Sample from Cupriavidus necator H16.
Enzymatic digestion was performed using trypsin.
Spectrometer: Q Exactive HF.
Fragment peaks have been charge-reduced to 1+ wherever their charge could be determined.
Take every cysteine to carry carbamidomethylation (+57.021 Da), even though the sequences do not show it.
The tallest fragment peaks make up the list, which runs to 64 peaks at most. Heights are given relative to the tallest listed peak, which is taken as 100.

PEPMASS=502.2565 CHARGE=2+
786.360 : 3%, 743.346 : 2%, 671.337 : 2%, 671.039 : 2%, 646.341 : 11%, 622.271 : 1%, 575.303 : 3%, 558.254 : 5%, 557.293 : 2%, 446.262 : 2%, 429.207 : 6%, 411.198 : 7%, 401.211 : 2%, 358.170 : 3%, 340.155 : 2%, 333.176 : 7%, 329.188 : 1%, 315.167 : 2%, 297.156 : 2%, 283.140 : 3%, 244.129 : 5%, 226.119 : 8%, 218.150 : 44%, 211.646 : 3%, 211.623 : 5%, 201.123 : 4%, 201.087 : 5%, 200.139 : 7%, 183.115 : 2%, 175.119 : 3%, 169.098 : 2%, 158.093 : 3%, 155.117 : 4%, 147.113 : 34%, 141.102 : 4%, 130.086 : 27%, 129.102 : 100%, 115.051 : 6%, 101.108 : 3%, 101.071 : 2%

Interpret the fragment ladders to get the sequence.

The precursor's neutral mass is 1002.498 Da, given m/z 502.2565 and charge 2+.

Take water plus a proton (19.018) as the start and read the y series from the C-terminus:
y1 147.113: +128.095 = K
y2 218.150: +71.037 = A
y3 333.176: +115.026 = D
y4 446.262: +113.086 = L/I
y5 575.303: +129.041 = E
y6 646.341: +71.038 = A
End of the y ladder to MH+: 357.16 = an unread stretch

b series, read from the N-terminus, beginning at a proton (1.007):
b 115.051: +114.044 = a gap consistent with N, or G + G
b 358.170: +243.119 = a gap consistent with D + K, or G + W, or R + S
b 429.207: +71.037 = A
b 558.254: +129.047 = E
b 671.337: +113.083 = L/I
b 786.360: +115.023 = D
From: last b ion; to: whole peptide (MH+ - H2O); difference: 199.14 = a gap consistent with A + K

From these steps alone: <gap 114.044><gap 243.119>AELDAK. Any L could be I.

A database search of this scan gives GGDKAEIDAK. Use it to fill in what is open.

114.044 Da is GG, whose residues add up to 114.043.
243.119 Da is DK, whose residues add up to 243.122.
Calculated mass 1002.498 Da; observed 1002.498 Da.

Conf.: secure
Ion assignments: 147.113 y1; 218.150 y2; 333.176 y3; 446.262 y4; 575.303 y5; 646.341 y6; 115.051 b2; 358.170 b4; 429.207 b5; 558.254 b6; 671.337 b7; 786.360 b8; 129.102 y1-H2O; 130.086 y1-NH3; 200.139 y2-H2O; 201.123 y2-NH3; 315.167 y3-H2O; 557.293 y5-H2O; 411.198 b5-H2O; 401.211 a5; 201.087 AE internal; 244.129 DK internal; 101.108 immonium K